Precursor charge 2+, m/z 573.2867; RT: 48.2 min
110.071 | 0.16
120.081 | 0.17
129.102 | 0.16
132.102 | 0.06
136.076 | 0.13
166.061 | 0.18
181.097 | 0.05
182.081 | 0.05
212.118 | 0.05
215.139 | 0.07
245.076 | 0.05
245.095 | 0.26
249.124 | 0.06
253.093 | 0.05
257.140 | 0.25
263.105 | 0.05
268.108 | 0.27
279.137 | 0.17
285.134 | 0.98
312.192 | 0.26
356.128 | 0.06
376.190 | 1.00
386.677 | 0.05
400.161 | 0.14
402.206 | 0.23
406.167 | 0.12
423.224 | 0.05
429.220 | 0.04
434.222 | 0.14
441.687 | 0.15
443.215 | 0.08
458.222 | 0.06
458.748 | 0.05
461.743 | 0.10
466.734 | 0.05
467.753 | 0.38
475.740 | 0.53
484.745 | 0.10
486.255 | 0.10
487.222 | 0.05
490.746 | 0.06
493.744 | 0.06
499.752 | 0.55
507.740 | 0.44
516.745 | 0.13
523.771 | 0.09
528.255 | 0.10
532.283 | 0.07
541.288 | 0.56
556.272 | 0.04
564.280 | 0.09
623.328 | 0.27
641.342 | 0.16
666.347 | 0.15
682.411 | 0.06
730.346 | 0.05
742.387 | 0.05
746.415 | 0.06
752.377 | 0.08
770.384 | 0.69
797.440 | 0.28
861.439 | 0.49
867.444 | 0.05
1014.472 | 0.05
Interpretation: FHDKIEPM[Oxidation]L, 99%
Modifications: oxidation on M8
Formula: C52H80N12O15S
Precursor mass error: +0.1 ppm
Matched intensity: 72%
Bond coverage: 8 of 8
Measured neutral mass: 1144.559 Da
Labelled peaks: 110.071 is immonium H | 120.081 is immonium F | 132.102 is y1 | 215.139 is y2-CH4SO | 245.095 is int. PM[Oxidation] | 253.093 is int. HD | 257.140 is a2 | 279.137 is y2 | 285.134 is b2 | 312.192 is y3-CH4SO | 376.190 is y3 | 400.161 is b3 | 434.222 is b7 2+ | 467.753 is y8-CH4SO 2+ | 486.255 is int. DKIE | 487.222 is y4-H2O | 490.746 is y8-H2O 2+ | 499.752 is y8 2+ | 507.740 is b8 2+ | 528.255 is b4 | 541.288 is p-CH4SO 2+ | 564.280 is p-H2O 2+ | 623.328 is b5-H2O | 641.342 is b5 | 682.411 is y6-CH4SO | 742.387 is a6 | 746.415 is y6 | 752.377 is b6-H2O | 770.384 is b6 | 797.440 is y7-CH4SO | 861.439 is y7 | 867.444 is b7 | 1014.472 is b8

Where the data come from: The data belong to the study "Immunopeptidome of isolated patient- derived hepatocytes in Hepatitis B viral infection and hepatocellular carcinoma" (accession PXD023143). Sampled organism(s): Homo sapiens. Sample details: extract: HLA-I bound peptides (immunoprecipitation). Prep note: protease digestion skipped. How were the spectra acquired? On Orbitrap Fusion Lumos, using HCD.